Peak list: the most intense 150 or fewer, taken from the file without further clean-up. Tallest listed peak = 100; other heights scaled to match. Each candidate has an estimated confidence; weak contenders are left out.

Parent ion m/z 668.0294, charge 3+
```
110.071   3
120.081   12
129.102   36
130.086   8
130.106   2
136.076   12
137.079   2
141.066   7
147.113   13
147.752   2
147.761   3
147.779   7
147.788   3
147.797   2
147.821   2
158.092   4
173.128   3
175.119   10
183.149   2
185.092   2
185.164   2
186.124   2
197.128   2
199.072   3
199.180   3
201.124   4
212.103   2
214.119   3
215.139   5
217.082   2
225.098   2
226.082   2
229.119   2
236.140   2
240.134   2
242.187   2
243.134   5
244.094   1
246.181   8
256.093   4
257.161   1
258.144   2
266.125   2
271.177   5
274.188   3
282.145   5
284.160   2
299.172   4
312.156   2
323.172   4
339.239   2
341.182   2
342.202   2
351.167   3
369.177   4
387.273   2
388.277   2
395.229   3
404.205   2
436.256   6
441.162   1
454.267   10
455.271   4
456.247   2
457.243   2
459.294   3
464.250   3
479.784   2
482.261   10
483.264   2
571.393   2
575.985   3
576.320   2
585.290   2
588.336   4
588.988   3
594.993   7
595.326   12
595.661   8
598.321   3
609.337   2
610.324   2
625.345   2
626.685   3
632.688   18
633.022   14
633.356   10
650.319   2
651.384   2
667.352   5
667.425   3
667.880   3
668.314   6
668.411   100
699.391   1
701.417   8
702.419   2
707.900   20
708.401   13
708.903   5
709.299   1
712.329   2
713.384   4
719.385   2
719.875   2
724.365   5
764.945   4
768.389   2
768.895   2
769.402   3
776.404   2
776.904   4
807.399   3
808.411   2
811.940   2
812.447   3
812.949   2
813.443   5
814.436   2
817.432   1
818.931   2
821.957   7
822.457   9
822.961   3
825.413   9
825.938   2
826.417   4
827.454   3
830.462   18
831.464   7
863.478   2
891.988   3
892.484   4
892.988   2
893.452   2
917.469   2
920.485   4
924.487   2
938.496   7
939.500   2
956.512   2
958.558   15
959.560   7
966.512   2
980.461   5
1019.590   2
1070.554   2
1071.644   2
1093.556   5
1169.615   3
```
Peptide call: (+42.01)-IGM(+15.99)DIGANTLKEIENVVK
Confidence in the match: strong
Modified residues: acetylation on the N-terminus and oxidation on M3
Mass error: +10.5 ppm
Explained intensity: 28%
Backbone bonds with an ion: 11 of 17
Precursor neutral mass: 2001.066 Da
Ion assignments:
m/z 147.113: y1
m/z 246.181: y2
m/z 173.128: y3^2
m/z 459.294: y4
m/z 588.336: y5
m/z 701.417: y6
m/z 830.462: y7
m/z 958.558: y8
m/z 479.784: y8^2
m/z 1071.644: y9
m/z 707.900: y13^2
m/z 821.957: y15^2
m/z 129.102: y1-H2O
m/z 130.086: y1-NH3
m/z 812.447: y7-H2O
m/z 813.443: y7-NH3
m/z 699.391: y13-NH3^2
m/z 456.247: internal IENV
m/z 130.106: y1-H2O M+1
m/z 702.419: y6 M+1
m/z 708.401: y13^2 M+1
m/z 708.903: y13^2 M+2
m/z 814.436: y7-NH3 M+1
m/z 822.457: y15^2 M+1
m/z 822.961: y15^2 M+2
m/z 831.464: y7 M+1
m/z 959.560: y8 M+1

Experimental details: Material from Borreliella burgdorferi was analysed.